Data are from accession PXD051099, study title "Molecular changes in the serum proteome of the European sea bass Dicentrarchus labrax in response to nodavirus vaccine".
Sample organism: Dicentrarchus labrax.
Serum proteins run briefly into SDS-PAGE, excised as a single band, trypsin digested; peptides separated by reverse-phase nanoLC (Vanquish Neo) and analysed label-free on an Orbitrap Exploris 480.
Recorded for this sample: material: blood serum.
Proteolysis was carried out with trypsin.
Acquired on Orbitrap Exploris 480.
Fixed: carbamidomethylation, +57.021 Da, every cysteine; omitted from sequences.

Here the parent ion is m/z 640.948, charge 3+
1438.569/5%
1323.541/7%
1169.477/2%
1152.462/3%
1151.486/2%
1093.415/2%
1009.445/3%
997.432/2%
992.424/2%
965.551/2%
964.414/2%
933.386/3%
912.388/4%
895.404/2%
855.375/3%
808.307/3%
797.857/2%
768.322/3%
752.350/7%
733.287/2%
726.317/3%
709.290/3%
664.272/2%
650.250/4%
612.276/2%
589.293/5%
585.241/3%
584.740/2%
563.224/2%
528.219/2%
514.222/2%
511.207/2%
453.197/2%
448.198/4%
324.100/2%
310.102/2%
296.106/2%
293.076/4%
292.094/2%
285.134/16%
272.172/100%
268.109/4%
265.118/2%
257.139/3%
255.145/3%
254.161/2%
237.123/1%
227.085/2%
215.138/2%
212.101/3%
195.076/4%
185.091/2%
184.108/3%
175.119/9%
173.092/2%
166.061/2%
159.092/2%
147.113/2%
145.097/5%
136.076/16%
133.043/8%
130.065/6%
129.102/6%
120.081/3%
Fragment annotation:
272.172,y2
136.076,immonium Y
175.119,y1
133.043,immonium C(cam)
752.350,y6
589.293,y5
912.388,y7
195.076,b2-NH3
255.145,y2-NH3
585.241,b10++
1009.445,b9
855.375,y14++
709.290,b7-NH3
1152.462,b10-NH3
184.108,a2
726.317,b7
212.101,b2
992.424,b9-NH3
1169.477,b10
265.118,internal YT
296.106,internal CY-CO
797.857,y13++
159.092,immonium W
324.100,internal CY
612.276,internal PDGDRA
310.102,b3-NH3
254.161,y2-H2O
237.123,internal YT-CO
Likeliest peptide: NPDGDRAPWCYTTDPR (0.99)
Intensity explained: 64%
Backbone bonds with an ion: 8 of 15
Protein: Plasminogen (plg, A0A8C4EPU0)
Protein positions: 432-447
Taxon: Dicentrarchus labrax
Precursor neutral mass: 1919.822 Da
Residues whose order the peaks leave open: N1-P2, G4-A7, P8-W9, T12-D14